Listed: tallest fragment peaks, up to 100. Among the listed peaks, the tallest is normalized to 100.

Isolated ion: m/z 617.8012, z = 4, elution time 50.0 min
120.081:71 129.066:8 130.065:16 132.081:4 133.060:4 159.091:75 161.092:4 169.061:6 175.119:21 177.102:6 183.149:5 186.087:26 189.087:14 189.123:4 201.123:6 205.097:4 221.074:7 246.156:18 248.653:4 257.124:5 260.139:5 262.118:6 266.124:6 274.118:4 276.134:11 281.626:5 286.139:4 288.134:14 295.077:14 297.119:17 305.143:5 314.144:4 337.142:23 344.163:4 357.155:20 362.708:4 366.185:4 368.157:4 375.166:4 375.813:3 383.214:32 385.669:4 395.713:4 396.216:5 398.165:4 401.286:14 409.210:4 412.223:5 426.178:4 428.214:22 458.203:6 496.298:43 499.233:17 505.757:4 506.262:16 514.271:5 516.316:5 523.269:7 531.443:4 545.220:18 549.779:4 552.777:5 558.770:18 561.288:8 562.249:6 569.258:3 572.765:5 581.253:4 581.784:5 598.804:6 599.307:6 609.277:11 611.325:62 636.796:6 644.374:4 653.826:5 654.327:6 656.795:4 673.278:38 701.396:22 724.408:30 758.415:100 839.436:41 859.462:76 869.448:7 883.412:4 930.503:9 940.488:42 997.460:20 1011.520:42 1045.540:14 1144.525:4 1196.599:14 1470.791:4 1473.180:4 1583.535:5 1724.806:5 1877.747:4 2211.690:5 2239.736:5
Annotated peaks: 120.081 = immonium F, 175.119 = y1, 177.102 = int(GF-CO), 186.087 = int(QG), 205.097 = int(GF), 246.156 = y2, 248.653 = y4^2+, 257.124 = int(GQA), 262.118 = int(GGF), 266.124 = int(HQ), 276.134 = int(FQ), 295.077 = b2, 314.144 = int(QGQ), 337.142 = b5^2+, 344.163 = b3-CH4SO, 362.708 = y6^2+, 366.185 = y3-NH3, 383.214 = y3, 385.669 = b6^2+, 496.298 = y4, 499.233 = b9^2+, 506.262 = y9^2+, 545.220 = b4, 561.288 = y10-H2O^2+, 572.765 = b10^2+, 598.804 = y11^2+, 599.307 = y17^3+, 609.277 = b5-CH4SO, 611.325 = y5, 636.796 = b11^2+, 653.826 = y12-H2O^2+, 654.327 = y12-H2O^2+ isotope, 656.795 = b12-NH3^2+, 673.278 = b5, 724.408 = y6, 839.436 = y7, 883.412 = b7, 940.488 = y8, 997.460 = b9, 1011.520 = y9, 1144.525 = b10, 1196.599 = y11
Putative peptide: M[Oxidation]M[Oxidation]IHQPLGGFQGQATDIDIHAR
ID confidence: 99%
Other candidates: none in contention
PTMs: oxidation on M1 and oxidation on M2
Theoretical neutral mass: 2467.1736 Da
Precursor error: +0.8 ppm
Share of listed intensity explained: 53%
Protein match: ATP-dependent Clp protease proteolytic subunit (clpP, A0A2K8UAK0)
Residues: 134-155
Taxon: Candidatus Thiodictyon

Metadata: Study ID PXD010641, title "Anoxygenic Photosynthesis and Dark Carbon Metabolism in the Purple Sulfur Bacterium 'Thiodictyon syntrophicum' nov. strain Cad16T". This one is from Candidatus Thiodictyon syntrophicum str. Cad16. Experimental condition: strain: Cad16T; genome: GCA_002813775.1; material: cells from in situ dialysis bag culture; medium: autotrophic Pfennig's medium II; setting: Lake Cadagno chemocline, in situ. The proteins were cleaved with trypsin. Spectra were recorded on Q Exactive using HCD fragmentation.